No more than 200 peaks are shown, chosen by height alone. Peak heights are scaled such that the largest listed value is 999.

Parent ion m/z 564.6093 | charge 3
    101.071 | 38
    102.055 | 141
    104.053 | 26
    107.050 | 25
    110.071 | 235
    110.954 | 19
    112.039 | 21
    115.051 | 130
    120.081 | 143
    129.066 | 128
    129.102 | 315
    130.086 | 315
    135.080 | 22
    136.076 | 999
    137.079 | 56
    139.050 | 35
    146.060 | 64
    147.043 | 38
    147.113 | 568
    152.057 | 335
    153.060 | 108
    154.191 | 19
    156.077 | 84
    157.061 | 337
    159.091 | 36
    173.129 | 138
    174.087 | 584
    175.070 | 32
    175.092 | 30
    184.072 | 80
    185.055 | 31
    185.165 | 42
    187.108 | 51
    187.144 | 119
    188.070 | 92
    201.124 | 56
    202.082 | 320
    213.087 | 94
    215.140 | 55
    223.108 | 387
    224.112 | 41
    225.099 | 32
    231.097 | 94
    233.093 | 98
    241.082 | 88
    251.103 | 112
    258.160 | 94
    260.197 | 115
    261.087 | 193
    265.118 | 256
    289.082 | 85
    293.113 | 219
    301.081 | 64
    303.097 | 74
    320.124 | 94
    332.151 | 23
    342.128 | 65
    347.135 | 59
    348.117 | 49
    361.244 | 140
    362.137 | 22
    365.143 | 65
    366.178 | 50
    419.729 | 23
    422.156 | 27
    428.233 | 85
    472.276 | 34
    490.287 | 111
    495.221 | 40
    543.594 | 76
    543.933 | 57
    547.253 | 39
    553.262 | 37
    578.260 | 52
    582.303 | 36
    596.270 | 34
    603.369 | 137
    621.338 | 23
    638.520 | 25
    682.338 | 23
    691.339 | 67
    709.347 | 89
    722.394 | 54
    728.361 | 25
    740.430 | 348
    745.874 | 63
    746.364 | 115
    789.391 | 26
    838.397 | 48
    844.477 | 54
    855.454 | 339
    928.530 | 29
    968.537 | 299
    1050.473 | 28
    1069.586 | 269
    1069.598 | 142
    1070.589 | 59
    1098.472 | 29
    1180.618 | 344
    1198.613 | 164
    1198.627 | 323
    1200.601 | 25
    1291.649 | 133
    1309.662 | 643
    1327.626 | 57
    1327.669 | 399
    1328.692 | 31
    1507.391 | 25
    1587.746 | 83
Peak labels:
- 102.06: E immonium
- 110.07: H immonium
- 129.10: y1-H2O
- 130.09: y1-NH3
- 136.08: Y immonium
- 137.08: Y immonium isotope
- 147.11: y1
- 174.09: a2
- 175.09: a2 isotope
- 184.07: b2-H2O
- 185.06: b2-NH3
- 187.14: int TL-CO
- 202.08: b2
- 213.09: int ET-H2O
- 215.14: int TL
- 223.11: int SY-CO
- 224.11: int SY-CO isotope
- 231.10: int ET
- 233.09: int SY-H2O
- 251.10: int SY
- 260.20: y2
- 265.12: int YE-CO
- 293.11: int YE
- 347.14: b3-H2O
- 348.12: b3-NH3
- 361.24: y3
- 365.14: b3
- 366.18: int LDH
- 422.16: int YEE
- 428.23: y7++
- 472.28: y4-H2O
- 490.29: y4
- 495.22: int DHLE
- 603.37: y5
- 740.43: y6
- 745.87: y12++
- 789.39: y13++
- 855.45: y7
- 968.54: y8
- 1069.59: y9
- 1070.59: y9 isotope
- 1180.62: y10-H2O
- 1198.63: y10
- 1309.66: y11-H2O
- 1327.67: y11
Best match: NSYEETLDHLETLK 50%; or NSYEETLDHLETIK 50%
I/L variants: identical fragment masses.

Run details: The origin of the sample is Danio rerio. For digestion, trypsin was used. The mass spectrometer used for acquisition was Q Exactive. Fragment peaks have been charge-reduced to 1+ wherever their charge could be determined.